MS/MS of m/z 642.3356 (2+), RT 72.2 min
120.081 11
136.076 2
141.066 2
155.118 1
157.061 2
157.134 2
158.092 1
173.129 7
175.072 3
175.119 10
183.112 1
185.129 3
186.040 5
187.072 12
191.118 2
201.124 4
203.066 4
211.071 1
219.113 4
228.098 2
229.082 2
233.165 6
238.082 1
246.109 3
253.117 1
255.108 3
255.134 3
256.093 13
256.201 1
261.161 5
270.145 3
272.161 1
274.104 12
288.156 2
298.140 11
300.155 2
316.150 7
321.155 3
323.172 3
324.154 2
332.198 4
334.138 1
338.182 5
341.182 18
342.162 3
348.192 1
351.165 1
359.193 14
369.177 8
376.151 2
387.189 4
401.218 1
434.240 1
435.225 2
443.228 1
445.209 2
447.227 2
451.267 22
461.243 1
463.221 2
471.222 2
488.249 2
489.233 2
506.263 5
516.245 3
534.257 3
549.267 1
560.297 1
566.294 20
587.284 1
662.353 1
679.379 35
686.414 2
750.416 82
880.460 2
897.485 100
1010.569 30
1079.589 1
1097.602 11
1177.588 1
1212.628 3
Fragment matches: y7+ (897.49) | y6+ (750.42) | y5+ (679.38) | y8+ (1010.57) | y3+ (451.27) | y4+ (566.29) | a4+ (359.19) | b3-H2O+ (256.09) | b2+ (187.07) | b3+ (274.10) | y9+ (1097.60) | Imm-F (120.08) | int(N[Deamidated]SL-H2O) (298.14) | y1+ (175.12) | b4-H2O+ (369.18) | int(SL-CO) (173.13) | int(N[Deamidated]SL) (316.15) | int(LF-CO) (233.17) | int(LF) (261.16) | a5+ (506.26) | y2+ (338.18) | int(SL) (201.12) | b4+ (387.19) | int(N[Deamidated]S) (203.07) | int(FA) (219.11) | int(LFA) (332.20) | int(N[Deamidated]S-CO) (175.07) | b5+ (534.26) | b5-H2O+ (516.25) | a3+ (246.11) | y10+ (1212.63) | int(AL) (185.13) | y2-NH3+ (321.16) | int(N[Deamidated]SLF) (463.22) | int(FALD) (447.23) | int(AL-CO) (157.13) | int(FA-CO) (191.12) | int(ALD) (300.16) | Imm-Y (136.08) | y7-NH3+ (880.46) | int(SLF) (348.19) | y4-NH3+ (549.27) | int(SL-H2O) (183.11) | b6-H2O+ (587.28) | y9-H2O+ (1079.59) | y3-NH3+ (434.24) | y5-NH3+ (662.35) | y1-NH3+ (158.09)
Best candidate: AN[Deamidated]SLFALDLYR (confidence 99%)
PTMs: deamidation on N2
Molecular formula: C59H90N14O18
Calculated monoisotopic mass: 1282.6558 Da
Explained intensity: 86%
Bonds covered: 10 of 10
Precursor neutral mass: 1282.657 Da
Stretches of unproven order: none

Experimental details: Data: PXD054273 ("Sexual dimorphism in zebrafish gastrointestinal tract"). This sample is of Danio rerio origin. Experimental condition: material: gastrointestinal tract. The digesting enzyme was trypsin. Data were collected with HCD fragmentation on Q Exactive HF.